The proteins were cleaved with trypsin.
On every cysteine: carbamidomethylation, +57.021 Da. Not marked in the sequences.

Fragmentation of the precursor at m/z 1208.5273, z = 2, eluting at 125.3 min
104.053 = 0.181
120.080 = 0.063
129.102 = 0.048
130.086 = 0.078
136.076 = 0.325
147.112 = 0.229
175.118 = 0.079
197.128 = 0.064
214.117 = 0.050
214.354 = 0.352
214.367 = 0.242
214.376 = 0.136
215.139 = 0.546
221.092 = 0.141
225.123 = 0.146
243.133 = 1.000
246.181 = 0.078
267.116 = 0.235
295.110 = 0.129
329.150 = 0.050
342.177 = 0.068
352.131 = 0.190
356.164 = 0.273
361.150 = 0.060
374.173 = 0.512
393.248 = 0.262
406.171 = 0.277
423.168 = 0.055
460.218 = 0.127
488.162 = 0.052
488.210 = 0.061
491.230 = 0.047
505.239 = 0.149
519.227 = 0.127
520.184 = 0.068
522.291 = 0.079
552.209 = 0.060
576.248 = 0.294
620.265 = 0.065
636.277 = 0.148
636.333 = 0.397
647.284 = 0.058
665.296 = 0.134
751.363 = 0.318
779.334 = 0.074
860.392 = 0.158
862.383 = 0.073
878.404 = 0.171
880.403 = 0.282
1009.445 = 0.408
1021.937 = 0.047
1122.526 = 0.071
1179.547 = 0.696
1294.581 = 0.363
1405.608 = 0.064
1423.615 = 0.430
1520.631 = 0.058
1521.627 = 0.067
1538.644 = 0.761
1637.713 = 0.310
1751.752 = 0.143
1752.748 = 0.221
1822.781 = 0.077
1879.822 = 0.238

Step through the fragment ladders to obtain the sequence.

Converting the precursor at m/z 1208.5273 (2+) to neutral mass gives 2415.040 Da.

y ladder from the C-terminus, baseline water + proton = 19.018:
y1 147.112: +128.094 = K
y2 246.181: +99.069 = V
y3 393.248: +147.067 = F
y4 522.291: +129.043 = E
y5 636.333: +114.042 = N
y6 751.363: +115.030 = D
y7 880.403: +129.040 = E
y8 1009.445: +129.042 = E
y9 1122.526: +113.081 = L/I
y10 1179.547: +57.021 = G
y11 1294.581: +115.034 = D
y12 1423.615: +129.034 = E
y13 1538.644: +115.029 = D
y14 1637.713: +99.069 = V
y15 1751.752: +114.039 = N
y16 1822.781: +71.029 = A
y17 1879.822: +57.041 = G
From the final y ion to the whole peptide (MH+): 536.23 = a gap, not read here

From a start of one proton (1.007), the b ions read from the N-terminal end:
b2 243.133: +242.126 = a gap (could be E + L/I, or K + N, in either order)
b3 374.173: +131.040 = M
b? 665.296: +291.123 = a gap (could be Q + Y, in either order)
b? 779.334: +114.038 = N
b? 878.404: +99.070 = V

Joining the ladders at b 374.173 and y 1879.822: 163.06 = Y

Together the steps give [gap 242.126]MYGANVDEDGLEEDNEFVK, with each open stretch written as its mass. L = Leu or Ile.

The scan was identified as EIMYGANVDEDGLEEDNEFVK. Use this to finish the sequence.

242.126: EI, 242.127 by calculation
Its calculated mass is 2415.042 Da, and the precursor gives 2415.040.

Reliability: 99%
Annotation: 104.053 (M immonium), 120.080 (F immonium), 129.102 (y1-H2O), 130.086 (y1-NH3), 136.076 (Y immonium), 147.112 (y1), 214.117 (internal-NV), 215.139 (a2), 221.092 (internal-YG), 225.123 (b2-H2O), 243.133 (b2), 246.181 (y2), 267.116 (internal-MY-CO), 295.110 (internal-MY), 342.177 (internal-GANV), 352.131 (internal-MYG), 356.164 (b3-H2O), 374.173 (b3), 393.248 (y3), 406.171 (internal-YGAN), 423.168 (internal-MYGA), 488.162 (internal-EEDN), 519.227 (b4-H2O), 522.291 (y4), 576.248 (b5-H2O), 636.333 (y5), 647.284 (b6-H2O), 665.296 (b6), 751.363 (y6), 779.334 (b7), 860.392 (b8-H2O), 862.383 (y7-H2O), 878.404 (b8), 880.403 (y7), 1009.445 (y8), 1021.937 (y18++), 1122.526 (y9), 1179.547 (y10), 1294.581 (y11), 1405.608 (y12-H2O), 1423.615 (y12), 1520.631 (y13-H2O), 1521.627 (y13-NH3), 1538.644 (y13), 1637.713 (y14), 1751.752 (y15), 1752.748 (y15 iso1), 1822.781 (y16), 1879.822 (y17)